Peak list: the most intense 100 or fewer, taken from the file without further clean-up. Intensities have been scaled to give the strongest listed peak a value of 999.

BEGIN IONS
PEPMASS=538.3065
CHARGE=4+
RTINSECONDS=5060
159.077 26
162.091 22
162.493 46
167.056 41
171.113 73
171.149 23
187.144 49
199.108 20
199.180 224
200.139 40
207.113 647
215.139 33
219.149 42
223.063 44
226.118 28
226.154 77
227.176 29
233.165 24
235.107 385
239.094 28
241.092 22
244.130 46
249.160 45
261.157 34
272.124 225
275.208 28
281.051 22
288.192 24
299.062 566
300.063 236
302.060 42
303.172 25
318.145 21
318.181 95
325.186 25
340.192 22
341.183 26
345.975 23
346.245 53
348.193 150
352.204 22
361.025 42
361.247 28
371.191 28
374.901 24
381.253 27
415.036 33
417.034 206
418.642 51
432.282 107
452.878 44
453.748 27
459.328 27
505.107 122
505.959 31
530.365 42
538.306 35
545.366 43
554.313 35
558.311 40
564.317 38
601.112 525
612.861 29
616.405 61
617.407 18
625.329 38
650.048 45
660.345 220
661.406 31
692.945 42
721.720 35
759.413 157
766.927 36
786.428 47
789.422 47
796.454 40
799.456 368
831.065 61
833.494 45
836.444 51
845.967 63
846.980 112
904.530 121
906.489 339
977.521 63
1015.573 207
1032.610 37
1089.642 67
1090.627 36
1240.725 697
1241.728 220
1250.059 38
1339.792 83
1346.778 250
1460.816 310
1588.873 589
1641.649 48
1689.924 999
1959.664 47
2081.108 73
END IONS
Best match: SFLITGANSGIGKATAMAIAKK
Match confidence: 99%
Mods: none | Formula: C95H164N26O28S | Monoisotopic mass: 2149.1929 Da | Mass error: +1.9 ppm | Bonds covered: 15 of 21 | Measured neutral mass: 2149.197 Da
Explained peaks: 207.113 (a2) | 226.118 (int ATA-H2O) | 235.107 (b2) | 244.130 (int ATA) | 275.208 (y2) | 346.245 (y3) | 348.193 (b3) | 459.328 (y4) | 530.365 (y5) | 538.306 (parent++++) | 661.406 (y6) | 833.494 (y8) | 904.530 (y9) | 1032.610 (y10) | 1089.642 (y11) | 1346.778 (y14) | 1460.816 (y15) | 1588.873 (y17) | 1689.924 (y18)

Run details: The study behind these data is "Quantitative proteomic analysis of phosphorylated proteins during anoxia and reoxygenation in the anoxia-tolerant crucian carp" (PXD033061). The sample was prepared from Carassius carassius. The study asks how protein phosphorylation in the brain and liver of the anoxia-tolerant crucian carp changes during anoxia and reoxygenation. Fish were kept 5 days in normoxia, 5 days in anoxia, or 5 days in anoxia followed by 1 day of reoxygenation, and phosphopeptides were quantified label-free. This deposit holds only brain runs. Experimental condition: material: brain; extract: phosphopeptides (TiO2 enrichment). The enzyme used for digestion was trypsin. Note that the instrument was Q Exactive.